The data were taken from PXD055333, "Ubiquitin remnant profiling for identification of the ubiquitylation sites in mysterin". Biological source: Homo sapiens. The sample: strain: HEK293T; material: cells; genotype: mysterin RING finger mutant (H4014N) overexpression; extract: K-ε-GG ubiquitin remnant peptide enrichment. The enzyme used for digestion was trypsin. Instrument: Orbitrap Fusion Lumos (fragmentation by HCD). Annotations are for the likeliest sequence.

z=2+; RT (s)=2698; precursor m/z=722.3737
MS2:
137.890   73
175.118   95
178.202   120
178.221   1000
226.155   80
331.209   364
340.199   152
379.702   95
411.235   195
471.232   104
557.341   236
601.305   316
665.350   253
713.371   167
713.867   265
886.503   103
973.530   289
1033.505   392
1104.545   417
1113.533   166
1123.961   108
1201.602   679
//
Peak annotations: 1201.60 [y11], 1104.55 [y10], 1033.51 [y9], 331.21 [y3], 601.31 [y11 2+], 713.87 [prec-NH3 2+], 411.24 [b3], 713.37 [prec-H2O 2+], 1113.53 [b9], 340.20 [b2], 175.12 [y1]
Best match: K[+114.0429]PASQC[+57.0215]VLDGVR, probability 90%
Modifications: a diglycine remnant of ubiquitin on K1 and carbamidomethylation on C6 | Formula: C59H102N20O20S | Error: +2.0 ppm | Explained intensity: 57% | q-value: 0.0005 | Protein match: Inhibitor of nuclear factor kappa-B kinase subunit alpha (CHUK, O15111) | Protein's organism: Homo sapiens | Residues whose order the peaks leave open: S4-D9, G10-V11